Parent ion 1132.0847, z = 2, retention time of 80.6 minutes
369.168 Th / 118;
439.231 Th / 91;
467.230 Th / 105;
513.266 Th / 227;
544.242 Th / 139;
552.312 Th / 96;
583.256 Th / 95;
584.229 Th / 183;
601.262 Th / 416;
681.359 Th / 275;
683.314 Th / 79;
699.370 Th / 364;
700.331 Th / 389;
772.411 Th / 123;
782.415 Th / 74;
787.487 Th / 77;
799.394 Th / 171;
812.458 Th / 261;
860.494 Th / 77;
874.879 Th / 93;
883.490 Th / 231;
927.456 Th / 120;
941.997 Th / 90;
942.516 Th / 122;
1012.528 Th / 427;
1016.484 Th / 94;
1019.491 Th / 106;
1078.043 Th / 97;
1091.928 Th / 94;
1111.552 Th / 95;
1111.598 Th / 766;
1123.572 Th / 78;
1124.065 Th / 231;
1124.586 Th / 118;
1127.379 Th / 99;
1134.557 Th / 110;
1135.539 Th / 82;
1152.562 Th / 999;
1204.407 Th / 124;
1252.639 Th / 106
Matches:
- EALAQSVLAEVPQQVVGYFNT [99%]
Modifications: none | Formula: C102H159N25O33 | Theoretical neutral mass: 2262.1532 Da | Precursor mass error: +0.7 ppm | Intensity explained: 73% | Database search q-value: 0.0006 | Source protein: Copine-3 (CPNE3, A5PJY9) | Position in protein: 501-521 | Protein's organism: Bos taurus | Measured neutral mass: 2262.155 Da
What each peak is:
mz,ion
467.23,internal VGYF
513.27,b5
544.24,y4
552.31,internal PQQVV
583.26,y5-H2O
584.23,y5-NH3
601.26,y5
681.36,b7-H2O
683.31,y6-NH3
699.37,b7
700.33,y6
799.39,y7
812.46,b8
883.49,b9
927.46,y8
1012.53,b10
1111.60,b11
1123.57,precursor-NH3++
1134.56,y10-H2O
1135.54,y10-NH3
1152.56,y10

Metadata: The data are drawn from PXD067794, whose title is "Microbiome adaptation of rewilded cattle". This one is from Bos taurus. The sample: material: feces; setting: rewilded free-ranging herd, forest and coastal foraging; extract: microbial cell protein, in-gel tryptic digest. Digest: trypsin. The data come from timsTOF Pro.